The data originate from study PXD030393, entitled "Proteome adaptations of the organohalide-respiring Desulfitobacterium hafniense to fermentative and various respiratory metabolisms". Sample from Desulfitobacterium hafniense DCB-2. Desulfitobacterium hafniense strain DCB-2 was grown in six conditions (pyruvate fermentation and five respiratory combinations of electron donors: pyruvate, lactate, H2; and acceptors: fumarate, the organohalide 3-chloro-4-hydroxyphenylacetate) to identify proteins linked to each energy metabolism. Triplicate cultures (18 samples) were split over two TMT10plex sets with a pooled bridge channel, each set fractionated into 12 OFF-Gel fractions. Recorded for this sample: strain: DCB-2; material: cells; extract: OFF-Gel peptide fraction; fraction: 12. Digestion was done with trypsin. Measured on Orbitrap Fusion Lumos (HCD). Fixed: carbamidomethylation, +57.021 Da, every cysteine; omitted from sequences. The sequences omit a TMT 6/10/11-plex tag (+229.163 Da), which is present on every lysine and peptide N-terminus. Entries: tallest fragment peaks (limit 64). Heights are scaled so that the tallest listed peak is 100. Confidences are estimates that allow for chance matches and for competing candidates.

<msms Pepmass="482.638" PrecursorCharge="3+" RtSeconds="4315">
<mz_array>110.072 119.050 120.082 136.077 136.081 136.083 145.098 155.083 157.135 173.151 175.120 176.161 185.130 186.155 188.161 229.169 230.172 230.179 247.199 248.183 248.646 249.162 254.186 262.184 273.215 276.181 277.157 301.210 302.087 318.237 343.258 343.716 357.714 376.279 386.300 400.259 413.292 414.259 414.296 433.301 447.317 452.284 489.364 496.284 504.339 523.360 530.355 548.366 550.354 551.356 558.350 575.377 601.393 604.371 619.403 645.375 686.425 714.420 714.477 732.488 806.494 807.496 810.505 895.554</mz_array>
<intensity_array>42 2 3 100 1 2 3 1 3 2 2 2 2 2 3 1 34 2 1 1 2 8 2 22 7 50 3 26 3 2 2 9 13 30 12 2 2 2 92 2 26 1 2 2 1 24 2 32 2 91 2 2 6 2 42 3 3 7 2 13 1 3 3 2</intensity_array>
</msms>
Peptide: ALHYLATAK
Match probability: 99%
Mods: only the fixed ones | Elemental formula: C62[13C]8H114N14[15N]2O16 | Calculated mass: 1444.8808 Da | Share of listed intensity explained: 87% | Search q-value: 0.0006 | Neutral mass: 1444.892 Da | Specificity: one end was not made by the enzyme
Peak assignments: 110.072 -> immonium H, 136.077 -> immonium Y, 157.135 -> LA-CO internal, 185.130 -> LA internal, 230.172 -> tag ion, 249.162 -> YL-CO internal, 273.215 -> a1, 276.181 -> b3++, 277.157 -> YL internal, 301.210 -> b1, 357.714 -> b4++, 376.279 -> y1, 386.300 -> a2, 414.259 -> b5++, 414.296 -> b2, 447.317 -> y2, 523.360 -> a3, 530.355 -> y3-H2O, 548.366 -> y3, 551.356 -> b3, 601.393 -> y4-H2O, 619.403 -> y4, 686.425 -> a4, 714.420 -> b4, 714.477 -> y5-H2O, 732.488 -> y5, 895.554 -> y6